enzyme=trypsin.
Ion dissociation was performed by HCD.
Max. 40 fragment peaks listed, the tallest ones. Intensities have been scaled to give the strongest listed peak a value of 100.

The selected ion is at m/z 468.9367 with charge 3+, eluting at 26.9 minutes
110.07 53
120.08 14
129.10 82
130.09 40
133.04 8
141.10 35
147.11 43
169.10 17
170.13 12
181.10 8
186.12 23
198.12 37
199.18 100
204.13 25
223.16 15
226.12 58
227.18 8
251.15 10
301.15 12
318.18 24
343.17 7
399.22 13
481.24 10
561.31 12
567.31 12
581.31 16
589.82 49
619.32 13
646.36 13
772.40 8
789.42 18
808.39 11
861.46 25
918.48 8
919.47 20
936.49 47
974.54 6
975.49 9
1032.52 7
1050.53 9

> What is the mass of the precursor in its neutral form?
Using (m/z − 1.00728) × 3, the mass is 1403.788 Da.

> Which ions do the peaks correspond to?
[(147.11, "y1"), (204.13, "y2"), (318.18, "y3"), (789.42, "y7"), (936.49, "y8"), (561.31, "y9(2+)"), (589.82, "y10(2+)"), (646.36, "y11(2+)"), (227.18, "b2"), (129.10, "y1-H2O"), (130.09, "y1-NH3"), (186.12, "y2-H2O"), (301.15, "y3-NH3"), (772.40, "y7-NH3"), (918.48, "y8-H2O"), (919.47, "y8-NH3"), (581.31, "y10-NH3(2+)"), (199.18, "a2"), (120.08, "imm(F)")]

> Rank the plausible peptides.
LIGK[+57.0215]FTRVDNGK
ID confidence: 0.90

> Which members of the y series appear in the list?
y1, y2, y3, y7, y8, y9, y10 and y11.